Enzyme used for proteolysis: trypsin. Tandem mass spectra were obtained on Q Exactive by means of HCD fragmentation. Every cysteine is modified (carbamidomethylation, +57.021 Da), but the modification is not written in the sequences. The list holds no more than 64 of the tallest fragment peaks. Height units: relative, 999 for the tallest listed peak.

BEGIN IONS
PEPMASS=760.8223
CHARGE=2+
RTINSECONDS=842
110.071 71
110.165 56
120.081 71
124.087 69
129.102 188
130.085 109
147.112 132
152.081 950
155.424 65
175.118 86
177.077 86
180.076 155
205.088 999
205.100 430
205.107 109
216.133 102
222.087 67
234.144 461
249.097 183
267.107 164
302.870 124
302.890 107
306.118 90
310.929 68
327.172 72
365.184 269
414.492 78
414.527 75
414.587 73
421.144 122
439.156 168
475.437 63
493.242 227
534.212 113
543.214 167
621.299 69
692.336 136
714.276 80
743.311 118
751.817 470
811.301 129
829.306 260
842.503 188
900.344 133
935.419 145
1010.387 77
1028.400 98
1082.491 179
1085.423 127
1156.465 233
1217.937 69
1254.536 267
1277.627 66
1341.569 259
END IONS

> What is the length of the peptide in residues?
It has 15 residues.

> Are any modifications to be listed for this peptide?
Yes; acetylation on the N-terminus.

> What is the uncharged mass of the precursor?
First m/z − 1.00728, then × 2: 1519.630 Da.

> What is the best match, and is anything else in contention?
[+42.0106]-HSGDFGADAQGAMSK (confidence 85%); alternatively anything else (confidence 15%)

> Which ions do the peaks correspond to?
ion	m/z
imm. H	110.071
imm. F	120.081
y1-H2O	129.102
y1-NH3	130.085
y1	147.112
a1	152.081
b1	180.076
y2-H2O	216.133
y2	234.144
b2-H2O	249.097
b2	267.107
b3-H2O	306.118
y3	365.184
b4-H2O	421.144
b4	439.156
y5	493.242
b11-H2O++	534.212
b11++	543.214
y6	621.299
y7	692.336
b7	714.276
prec-H2O++	751.817
b8-H2O	811.301
b8	829.306
b9	900.344
y10	935.419
b10-H2O	1010.387
b10	1028.400
y11	1082.491
b11	1085.423
b12	1156.465
y13	1254.536
y14	1341.569

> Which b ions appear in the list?
b1, b2, b4, b7, b8, b9, b10, b11 and b12.

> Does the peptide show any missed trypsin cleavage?
Zero.